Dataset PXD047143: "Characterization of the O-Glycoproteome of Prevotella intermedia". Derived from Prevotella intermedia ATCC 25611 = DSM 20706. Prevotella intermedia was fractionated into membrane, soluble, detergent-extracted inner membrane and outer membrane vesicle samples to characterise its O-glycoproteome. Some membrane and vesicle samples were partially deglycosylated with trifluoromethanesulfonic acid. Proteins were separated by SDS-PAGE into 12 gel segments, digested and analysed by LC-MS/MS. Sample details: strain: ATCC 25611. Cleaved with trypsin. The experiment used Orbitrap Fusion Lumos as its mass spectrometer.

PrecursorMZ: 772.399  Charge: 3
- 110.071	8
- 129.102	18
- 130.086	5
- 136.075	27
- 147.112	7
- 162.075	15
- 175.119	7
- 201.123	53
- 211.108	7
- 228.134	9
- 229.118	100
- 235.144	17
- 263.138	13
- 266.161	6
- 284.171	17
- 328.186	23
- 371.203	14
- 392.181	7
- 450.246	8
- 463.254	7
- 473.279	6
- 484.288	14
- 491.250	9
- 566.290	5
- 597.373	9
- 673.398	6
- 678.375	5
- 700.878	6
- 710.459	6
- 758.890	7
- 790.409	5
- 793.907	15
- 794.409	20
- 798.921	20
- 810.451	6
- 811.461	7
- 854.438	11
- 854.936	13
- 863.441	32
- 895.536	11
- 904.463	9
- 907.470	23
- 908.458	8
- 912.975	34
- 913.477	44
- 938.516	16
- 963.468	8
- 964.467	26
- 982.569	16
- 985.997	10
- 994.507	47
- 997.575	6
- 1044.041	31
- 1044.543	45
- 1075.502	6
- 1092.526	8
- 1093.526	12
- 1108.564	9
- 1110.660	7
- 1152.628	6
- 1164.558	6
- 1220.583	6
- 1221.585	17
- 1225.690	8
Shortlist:
- VEVYVENQEDKSGQLILSHK, secure, 99%
Molecular formula: C101H163N27O35
Theoretical neutral mass: 2314.1805 Da
Explained intensity: 73%
Neutral mass: 2314.175 Da
Ion assignments:
110.071	H immonium
129.102	y1-18
130.086	y1-17
136.075	Y immonium
147.112	y1
201.123	a2
211.108	b2-18
229.118	b2
235.144	int VY-28
263.138	int VY
266.161	y2-18
284.171	y2
328.186	b3
371.203	y3
392.181	int EVY
463.254	a4
484.288	y4
491.250	b4
597.373	y5
710.459	y6
790.409	y14-17^2
798.921	y14^2
854.438	y15-18^2
854.936	y15-17^2
863.441	y15^2
895.536	y8
904.463	y16-17^2
912.975	y16^2
913.477	y16^2 isotope
982.569	y9
985.997	y17-17^2
994.507	y17^2
1044.041	y18^2
1044.543	y18^2 isotope
1108.564	y19^2
1110.660	y10
1225.690	y11